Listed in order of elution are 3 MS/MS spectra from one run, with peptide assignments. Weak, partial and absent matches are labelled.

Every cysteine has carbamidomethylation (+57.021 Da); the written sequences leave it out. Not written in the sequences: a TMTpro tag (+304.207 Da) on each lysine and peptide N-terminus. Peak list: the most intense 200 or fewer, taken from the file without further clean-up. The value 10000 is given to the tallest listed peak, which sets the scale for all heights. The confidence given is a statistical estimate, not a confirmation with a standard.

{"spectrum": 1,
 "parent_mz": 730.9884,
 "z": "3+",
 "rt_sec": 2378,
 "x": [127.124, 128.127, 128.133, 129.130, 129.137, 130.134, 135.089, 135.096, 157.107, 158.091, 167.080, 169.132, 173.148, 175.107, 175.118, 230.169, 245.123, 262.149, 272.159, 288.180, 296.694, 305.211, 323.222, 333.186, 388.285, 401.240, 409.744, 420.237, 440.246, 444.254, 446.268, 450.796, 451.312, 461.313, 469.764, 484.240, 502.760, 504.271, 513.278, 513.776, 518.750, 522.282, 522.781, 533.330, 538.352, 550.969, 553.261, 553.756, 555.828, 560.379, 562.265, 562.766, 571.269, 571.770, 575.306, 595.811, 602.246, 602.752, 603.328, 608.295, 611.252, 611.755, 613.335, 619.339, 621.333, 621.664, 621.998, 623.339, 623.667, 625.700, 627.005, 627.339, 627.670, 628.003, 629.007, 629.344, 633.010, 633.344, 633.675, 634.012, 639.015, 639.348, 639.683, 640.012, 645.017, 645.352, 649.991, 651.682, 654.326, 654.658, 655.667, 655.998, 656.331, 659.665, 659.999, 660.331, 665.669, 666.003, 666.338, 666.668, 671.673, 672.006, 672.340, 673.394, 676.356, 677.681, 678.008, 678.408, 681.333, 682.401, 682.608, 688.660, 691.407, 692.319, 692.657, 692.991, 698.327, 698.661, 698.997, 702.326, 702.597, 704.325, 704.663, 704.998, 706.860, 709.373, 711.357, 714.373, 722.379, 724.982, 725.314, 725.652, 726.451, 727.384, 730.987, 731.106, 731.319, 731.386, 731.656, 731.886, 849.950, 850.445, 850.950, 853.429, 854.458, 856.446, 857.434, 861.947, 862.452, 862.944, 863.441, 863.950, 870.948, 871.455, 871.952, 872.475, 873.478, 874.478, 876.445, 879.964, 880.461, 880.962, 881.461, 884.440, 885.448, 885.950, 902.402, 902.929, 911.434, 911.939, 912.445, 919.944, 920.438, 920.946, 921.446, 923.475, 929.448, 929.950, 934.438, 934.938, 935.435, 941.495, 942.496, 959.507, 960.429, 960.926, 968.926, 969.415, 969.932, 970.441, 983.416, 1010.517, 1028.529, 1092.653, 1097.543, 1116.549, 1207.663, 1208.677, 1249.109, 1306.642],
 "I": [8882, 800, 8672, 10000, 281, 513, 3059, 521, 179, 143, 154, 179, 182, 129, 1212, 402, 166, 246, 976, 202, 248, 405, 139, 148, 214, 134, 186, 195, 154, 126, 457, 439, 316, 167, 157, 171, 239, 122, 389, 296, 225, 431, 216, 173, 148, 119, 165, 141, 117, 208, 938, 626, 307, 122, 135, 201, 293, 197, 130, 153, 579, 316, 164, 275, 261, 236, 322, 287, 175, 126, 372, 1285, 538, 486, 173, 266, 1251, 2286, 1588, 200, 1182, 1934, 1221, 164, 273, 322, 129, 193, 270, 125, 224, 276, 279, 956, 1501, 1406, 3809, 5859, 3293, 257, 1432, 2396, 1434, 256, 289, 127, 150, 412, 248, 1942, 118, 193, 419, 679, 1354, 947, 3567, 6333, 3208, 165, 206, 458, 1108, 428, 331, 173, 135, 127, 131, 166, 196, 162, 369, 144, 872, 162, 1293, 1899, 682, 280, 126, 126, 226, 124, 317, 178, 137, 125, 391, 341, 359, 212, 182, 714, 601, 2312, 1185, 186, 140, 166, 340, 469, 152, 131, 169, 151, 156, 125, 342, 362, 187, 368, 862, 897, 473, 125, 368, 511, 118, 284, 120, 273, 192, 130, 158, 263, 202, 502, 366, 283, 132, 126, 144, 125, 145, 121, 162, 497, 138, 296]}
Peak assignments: 129.130 = reporter, 127.124 = reporter, 128.133 = reporter, 698.661 = precursor-H3PO4^3 isotope, 698.327 = precursor-H3PO4^3, 698.997 = precursor-H3PO4^3 2nd isotope, 872.475 = y8, 731.319 = precursor^3 isotope, 175.118 = y1, 873.478 = y8 isotope, 730.987 = precursor^3, 128.127 = reporter, 731.656 = precursor^3 2nd isotope, 611.252 = b8-H3PO4^2, 130.134 = reporter, 446.268 = y4, 305.211 = tag ion, 854.458 = y8-H2O, 611.755 = b8-H3PO4^2 isotope, 676.356 = y6, 129.137 = reporter, 941.495 = y9-H3PO4, 262.149 = y2, 288.180 = b3^2, 725.314 = precursor-H2O^3 isotope, 942.496 = y9-H3PO4 isotope, 409.744 = b5^2, 874.478 = y8 2nd isotope, 157.107 = y1-H2O, 484.240 = b6-H2O^2, 724.982 = precursor-H2O^3, 245.123 = y2-NH3, 725.652 = precursor-H2O^3 2nd isotope, 333.186 = y3, 158.091 = y1-NH3, 575.306 = y5, 401.240 = b2-H2O, 444.254 = b6-H3PO4^2
Hits:
#1 GGRSRS[Phospho]S[Phospho]S[Phospho]PVTELASR, 50%
#2 GGRS[Phospho]RS[Phospho]SS[Phospho]PVTELASR, 30%
#3 GGRS[Phospho]RSS[Phospho]S[Phospho]PVTELASR, 5%
The peaks do not settle the modification site.
Protein match: Serine/arginine repetitive matrix protein 2 (SRRM2, Q9UQ35)
Position in protein: 1096-1111
Protein's organism: Homo sapiens

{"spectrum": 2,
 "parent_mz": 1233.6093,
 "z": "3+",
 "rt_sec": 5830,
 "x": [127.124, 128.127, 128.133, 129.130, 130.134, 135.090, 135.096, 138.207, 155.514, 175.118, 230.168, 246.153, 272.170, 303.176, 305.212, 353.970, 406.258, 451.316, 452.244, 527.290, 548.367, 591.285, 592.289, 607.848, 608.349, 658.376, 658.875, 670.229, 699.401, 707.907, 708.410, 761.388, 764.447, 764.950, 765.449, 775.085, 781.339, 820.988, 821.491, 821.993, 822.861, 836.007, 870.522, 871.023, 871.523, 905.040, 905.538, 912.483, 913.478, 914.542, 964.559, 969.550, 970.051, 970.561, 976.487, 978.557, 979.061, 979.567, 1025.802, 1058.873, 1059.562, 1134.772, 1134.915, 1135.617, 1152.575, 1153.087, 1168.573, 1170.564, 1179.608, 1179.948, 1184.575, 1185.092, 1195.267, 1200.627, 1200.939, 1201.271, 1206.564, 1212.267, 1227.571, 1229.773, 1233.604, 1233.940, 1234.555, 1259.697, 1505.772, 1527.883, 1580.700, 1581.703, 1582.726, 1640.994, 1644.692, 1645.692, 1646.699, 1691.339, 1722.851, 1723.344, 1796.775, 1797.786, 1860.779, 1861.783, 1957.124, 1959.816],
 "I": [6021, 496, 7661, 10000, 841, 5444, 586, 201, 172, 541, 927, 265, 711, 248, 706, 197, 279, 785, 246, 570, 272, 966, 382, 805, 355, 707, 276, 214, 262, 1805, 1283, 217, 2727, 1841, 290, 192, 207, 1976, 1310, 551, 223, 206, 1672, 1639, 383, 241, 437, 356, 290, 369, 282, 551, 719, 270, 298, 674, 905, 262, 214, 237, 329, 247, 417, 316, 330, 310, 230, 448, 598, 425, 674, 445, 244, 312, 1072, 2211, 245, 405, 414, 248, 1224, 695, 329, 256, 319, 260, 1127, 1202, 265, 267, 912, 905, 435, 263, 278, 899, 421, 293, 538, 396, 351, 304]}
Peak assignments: 129.130 = reporter, 128.133 = reporter, 127.124 = reporter, 764.447 = b8^2, 820.988 = b9^2, 764.950 = b8^2 isotope, 707.907 = b7^2, 870.522 = b10^2, 871.023 = b10^2 isotope, 821.491 = b9^2 isotope, 708.410 = b7^2 isotope, 591.285 = y5, 1644.692 = y15-H3PO4, 1645.692 = y15-H3PO4 isotope, 979.061 = b12^2 isotope, 130.134 = reporter, 607.848 = b5^2, 970.051 = b12-NH3^2, 658.376 = b6^2, 305.212 = tag ion, 978.557 = b12^2, 527.290 = y5-CH4SO, 821.993 = b9^2 2nd isotope, 969.550 = b12-H2O^2, 175.118 = y1, 1860.779 = y17-H3PO4, 128.127 = reporter, 1170.564 = y11-CH4SO, 905.538 = b11-H2O^2 isotope, 1646.699 = y15-H3PO4 2nd isotope, 1861.783 = y17-H3PO4 isotope, 871.523 = b10^2 2nd isotope, 592.289 = y5 isotope, 912.483 = y9-CH4SO, 608.349 = b5^2 isotope, 765.449 = b8^2 2nd isotope, 406.258 = b1, 658.875 = b6^2 isotope, 970.561 = b12-NH3^2 isotope, 246.153 = y2, 979.567 = b12^2 2nd isotope, 1527.883 = b8, 905.040 = b11-H2O^2, 822.861 = y15-H3PO4^2, 761.388 = y7
Hits:
#1 TFNKDTVIIVSEPS[Phospho]EDEESQGLPTM[Oxidation]AR picked at isotope +1, 65%
#2 TFNKDTVIIVSEPSEDEES[Phospho]QGLPTM[Oxidation]AR picked at isotope +1, 30%
The peaks do not settle the modification site.
Protein match: SWI/SNF-related matrix-associated actin-dependent regulator of chromatin subfamily A containing DEAD/H box 1 (SMARCAD1, Q9H4L7)
Position in protein: 114-140
Protein's organism: Homo sapiens

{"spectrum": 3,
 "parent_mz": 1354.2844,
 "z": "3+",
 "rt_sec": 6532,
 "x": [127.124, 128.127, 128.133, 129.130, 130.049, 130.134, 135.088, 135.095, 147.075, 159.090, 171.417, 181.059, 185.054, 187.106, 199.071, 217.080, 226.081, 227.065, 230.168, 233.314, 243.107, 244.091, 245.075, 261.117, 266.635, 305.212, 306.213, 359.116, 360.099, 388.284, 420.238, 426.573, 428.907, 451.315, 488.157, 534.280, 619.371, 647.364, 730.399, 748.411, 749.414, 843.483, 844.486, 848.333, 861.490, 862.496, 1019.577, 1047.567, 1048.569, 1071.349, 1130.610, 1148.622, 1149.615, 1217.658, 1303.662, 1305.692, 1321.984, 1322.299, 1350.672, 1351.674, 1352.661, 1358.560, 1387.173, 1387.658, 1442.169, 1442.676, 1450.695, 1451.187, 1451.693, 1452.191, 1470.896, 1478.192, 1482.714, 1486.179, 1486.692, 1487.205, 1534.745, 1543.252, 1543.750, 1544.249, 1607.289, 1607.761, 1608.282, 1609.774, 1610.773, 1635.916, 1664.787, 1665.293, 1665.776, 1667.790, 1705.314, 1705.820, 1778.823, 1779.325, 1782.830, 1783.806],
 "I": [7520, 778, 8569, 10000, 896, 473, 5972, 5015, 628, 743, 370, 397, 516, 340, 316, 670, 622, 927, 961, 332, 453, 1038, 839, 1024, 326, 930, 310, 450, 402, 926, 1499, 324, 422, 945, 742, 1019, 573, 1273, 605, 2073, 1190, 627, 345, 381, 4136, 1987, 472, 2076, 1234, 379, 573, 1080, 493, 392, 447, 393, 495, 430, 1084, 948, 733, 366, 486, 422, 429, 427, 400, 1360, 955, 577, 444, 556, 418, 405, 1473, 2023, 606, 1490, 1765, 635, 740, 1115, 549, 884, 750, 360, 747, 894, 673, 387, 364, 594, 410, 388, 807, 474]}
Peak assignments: 129.130 = reporter, 128.133 = reporter, 127.124 = reporter, 861.490 = b5, 1047.567 = b6, 748.411 = b4, 1487.205 = b21^2 isotope, 862.496 = b5 isotope, 1543.750 = b22^2 isotope, 420.238 = b1, 1543.252 = b22^2, 1486.692 = b21^2, 1451.187 = b20^2, 647.364 = b3, 1048.569 = b6 isotope, 749.414 = b4 isotope, 1350.672 = b9, 1148.622 = b7, 244.091 = y2-NH3, 261.117 = y2, 534.280 = b2, 1451.693 = b20^2 isotope, 1351.674 = b9 isotope, 305.212 = tag ion, 227.065 = int. ED-H2O, 1665.293 = b24^2 isotope, 1609.774 = b11, 245.075 = int. ED, 128.127 = reporter, 1610.773 = b11 isotope, 1664.787 = b24^2, 159.090 = immonium W, 488.157 = y4-NH3, 1607.289 = b23^2, 217.080 = int. ED-CO, 1544.249 = b22^2 2nd isotope, 147.075 = y1, 843.483 = b5-H2O, 1534.745 = b22-NH3^2, 730.399 = b4-H2O, 1705.820 = b25-H2O^2 isotope, 1452.191 = b20^2 2nd isotope, 619.371 = a3, 1130.610 = b7-H2O, 1478.192 = b21-NH3^2, 130.134 = reporter, 1019.577 = a6, 243.107 = y2-H2O, 359.116 = int. DEN, 1442.169 = b20-H2O^2, 1442.676 = b20-H2O^2 isotope, 1778.823 = b26^2, 1217.658 = b8-H2O, 1779.325 = b26^2 isotope, 848.333 = y7, 1705.314 = b25-H2O^2, 844.486 = b5-H2O isotope, 306.213 = tag ion isotope
Hits:
#1 DNLTLWTSDMQGDGEEQN[Deamidated]KEALQDVEDENQ, 35%
#2 DNLTLWTSDMQGDGEEQ[Deamidated]NKEALQDVEDENQ, 25%
#3 DNLTLWTSDMQ[Deamidated]GDGEEQNKEALQDVEDENQ, 25%
The peaks do not settle the modification site.

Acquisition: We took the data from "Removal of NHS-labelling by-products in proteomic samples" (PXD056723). Organisms in this study: Homo sapiens and Bos taurus. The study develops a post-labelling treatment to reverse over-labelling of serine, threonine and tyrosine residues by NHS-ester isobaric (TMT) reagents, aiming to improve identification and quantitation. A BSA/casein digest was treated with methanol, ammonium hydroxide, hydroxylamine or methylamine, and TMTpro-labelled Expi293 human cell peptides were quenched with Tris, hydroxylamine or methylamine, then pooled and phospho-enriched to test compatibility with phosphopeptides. Sample conditions: strain: Expi293; material: cell line tryptic peptides; treatment: pooled quench conditions; extract: phosphopeptide enriched (Zr IMAC); pooled channels: Tris, hydroxylamine, methylamine quench. Digest: trypsin. Mass spectrometer: Orbitrap Ascend. Fragmentation method: HCD.